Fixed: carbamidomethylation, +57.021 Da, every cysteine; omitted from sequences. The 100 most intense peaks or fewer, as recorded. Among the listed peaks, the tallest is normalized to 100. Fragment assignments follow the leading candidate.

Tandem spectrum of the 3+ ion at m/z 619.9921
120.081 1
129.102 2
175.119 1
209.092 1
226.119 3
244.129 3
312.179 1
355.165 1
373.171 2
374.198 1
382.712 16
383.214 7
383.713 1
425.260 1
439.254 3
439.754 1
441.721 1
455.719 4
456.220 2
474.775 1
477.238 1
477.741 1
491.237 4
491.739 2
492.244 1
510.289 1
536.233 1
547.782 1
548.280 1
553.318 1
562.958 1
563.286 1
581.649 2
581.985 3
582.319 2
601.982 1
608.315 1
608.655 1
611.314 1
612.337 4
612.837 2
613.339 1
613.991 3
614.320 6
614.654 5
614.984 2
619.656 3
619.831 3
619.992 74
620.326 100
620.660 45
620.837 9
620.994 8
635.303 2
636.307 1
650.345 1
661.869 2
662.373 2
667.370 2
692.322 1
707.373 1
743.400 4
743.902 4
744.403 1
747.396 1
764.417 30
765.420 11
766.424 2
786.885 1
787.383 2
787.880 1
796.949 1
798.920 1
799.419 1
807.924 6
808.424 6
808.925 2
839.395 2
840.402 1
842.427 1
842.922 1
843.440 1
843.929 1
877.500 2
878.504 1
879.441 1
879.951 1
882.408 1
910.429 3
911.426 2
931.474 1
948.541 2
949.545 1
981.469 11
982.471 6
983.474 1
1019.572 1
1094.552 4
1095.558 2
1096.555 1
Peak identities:
620.326 parent+++ isotope
619.992 parent+++
620.660 parent+++ 2nd isotope
764.417 y6+
382.712 y6++
765.420 y6+ isotope
981.469 b9+
620.994 parent+++ 3rd isotope
383.214 y6++ isotope
982.471 b9+ isotope
614.320 parent-NH3+++
807.924 y14++
808.424 y14++ isotope
614.654 parent-NH3+++ isotope
612.337 y11++
743.400 y13++
491.237 b9++
1094.552 b10+
743.902 y13++ isotope
455.719 b8++
613.991 parent-H2O+++
439.254 y7++
910.429 b8+
581.985 y15+++ isotope
226.119 b2-H2O+
244.129 b2+
877.500 y7+
1095.558 b10+ isotope
661.869 y12++
612.837 y11++ isotope
581.649 y15+++
808.925 y14++ 2nd isotope
491.739 b9++ isotope
614.984 parent-NH3+++ 2nd isotope
373.171 b3+
766.424 y6+ 2nd isotope
667.370 y5+
635.303 b5+
456.220 b8++ isotope
839.395 b7+
662.373 y12++ isotope
948.541 y8+
582.319 y15+++ 2nd isotope
911.426 b8+ isotope
744.403 y13++ 2nd isotope
175.119 y1+
312.179 y2+
983.474 b9+ 2nd isotope
439.754 y7++ isotope
510.289 y9++
383.713 y6++ 2nd isotope
120.081 immonium F
425.260 y3+
548.280 b10++ isotope
474.775 y8++
878.504 y7+ isotope
747.396 y6-NH3+
949.545 y8+ isotope
536.233 b4+
1019.572 y9+
355.165 b3-H2O+
692.322 b6+
799.419 y14-NH3++
842.922 b15++ isotope
547.782 b10++
636.307 b5+ isotope
842.427 b15++
553.318 y4+
613.339 y11++ 2nd isotope
650.345 y5-NH3+
840.402 b7+ isotope
374.198 y6-NH3++
798.920 y14-H2O++
1096.555 b10+ 2nd isotope
492.244 b9++ 2nd isotope
Leading candidate: DKEYVGFAALPNQLHR
Estimated confidence: 99%
Next best: none
Modifications: none | Chemical formula: C84H128N24O24 | Bond coverage: 15 of 15

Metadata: Sample details: run type: standard. The peptide ions were fragmented by HCD. Material: synthetic peptides.